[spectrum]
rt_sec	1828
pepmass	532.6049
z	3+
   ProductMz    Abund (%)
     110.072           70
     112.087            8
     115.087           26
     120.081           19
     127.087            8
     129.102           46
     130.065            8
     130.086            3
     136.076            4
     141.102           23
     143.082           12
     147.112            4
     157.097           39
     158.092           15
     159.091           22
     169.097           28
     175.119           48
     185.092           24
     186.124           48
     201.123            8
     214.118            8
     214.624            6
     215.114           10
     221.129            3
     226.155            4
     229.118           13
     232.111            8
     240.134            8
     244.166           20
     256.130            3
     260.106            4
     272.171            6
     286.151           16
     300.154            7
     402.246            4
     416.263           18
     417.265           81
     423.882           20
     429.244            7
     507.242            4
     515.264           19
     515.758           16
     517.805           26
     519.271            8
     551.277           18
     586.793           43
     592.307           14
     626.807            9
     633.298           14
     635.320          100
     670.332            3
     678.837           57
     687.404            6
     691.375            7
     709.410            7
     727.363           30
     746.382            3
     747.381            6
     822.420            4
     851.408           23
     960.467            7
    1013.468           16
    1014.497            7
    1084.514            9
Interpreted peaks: {"y1 +R": 175.119, "y4 +GTW": 519.271, "y8^2": 515.758, "y9^2 +A": 551.277, "y10^2 +A": 586.793, "y11^2 +P": 635.320, "y12^2 +S": 678.837, "y13^2 +P": 727.363, "b2 +AA": 143.082, "b3 +P": 240.134, "y1-NH3": 158.092, "y8-NH3": 1013.468, "y8-NH3^2": 507.242, "y9-NH3": 1084.514, "y11-NH3^2": 626.807, "y12-NH3^2": 670.332, "a2": 115.087, "int APS": 256.130, "Imm-R-NH3": 112.087, "Imm-W": 159.091}
First choice: AAPSPAAPREEGTWR - confident, 99%
Modifications: none; Molecular formula: C69H106N22O22; Share of listed intensity explained: 39%; Cleavages seen: 8 of 14; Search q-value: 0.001; Protein match: Eukaryotic translation initiation factor 3 subunit A (DPMN_164992, A0A9D4EW33); Species: Dreissena polymorpha

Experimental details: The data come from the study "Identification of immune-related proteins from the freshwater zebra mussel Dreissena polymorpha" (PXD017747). Derived from Dreissena polymorpha. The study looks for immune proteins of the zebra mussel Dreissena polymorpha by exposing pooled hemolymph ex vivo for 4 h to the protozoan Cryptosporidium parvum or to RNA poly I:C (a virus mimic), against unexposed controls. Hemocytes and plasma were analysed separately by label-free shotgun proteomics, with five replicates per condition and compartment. The proteins were cleaved with trypsin. Mass spectrometer: Q Exactive HF.